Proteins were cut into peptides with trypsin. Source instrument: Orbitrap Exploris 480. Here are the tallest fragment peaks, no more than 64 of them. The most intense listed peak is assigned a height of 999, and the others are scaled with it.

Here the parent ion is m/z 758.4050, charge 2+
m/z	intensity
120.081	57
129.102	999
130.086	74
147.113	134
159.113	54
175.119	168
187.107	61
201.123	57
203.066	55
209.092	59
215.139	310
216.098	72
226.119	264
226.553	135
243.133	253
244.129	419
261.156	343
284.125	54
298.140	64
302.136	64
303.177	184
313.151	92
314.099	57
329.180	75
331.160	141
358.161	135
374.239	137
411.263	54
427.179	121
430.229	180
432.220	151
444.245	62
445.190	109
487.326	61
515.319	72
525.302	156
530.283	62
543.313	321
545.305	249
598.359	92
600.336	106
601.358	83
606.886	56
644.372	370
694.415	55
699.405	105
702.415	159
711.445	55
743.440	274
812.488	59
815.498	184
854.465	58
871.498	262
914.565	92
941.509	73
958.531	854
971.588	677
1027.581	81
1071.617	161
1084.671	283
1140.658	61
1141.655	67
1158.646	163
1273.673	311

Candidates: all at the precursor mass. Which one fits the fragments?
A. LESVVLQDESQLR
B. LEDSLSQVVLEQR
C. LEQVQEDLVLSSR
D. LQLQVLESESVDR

Choice B (LEDSLSQVVLEQR).

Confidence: 99%
Fragment assignments:
| m/z | ion |
|---|---|
| 958.531 | y8 |
| 644.372 | y5 |
| 1273.673 | y11 |
| 215.139 | a2 |
| 743.440 | y6 |
| 871.498 | y7 |
| 243.133 | b2 |
| 545.305 | y4 |
| 303.177 | y2 |
| 175.119 | y1 |
| 1158.646 | y10 |
| 1071.617 | y9 |
| 432.220 | y3 |
| 358.161 | b3 |
| 427.179 | b4-18 |
| 445.190 | b4 |
| 329.180 | LSQ internal |
| 941.509 | y8-17 |
| 854.465 | y7-17 |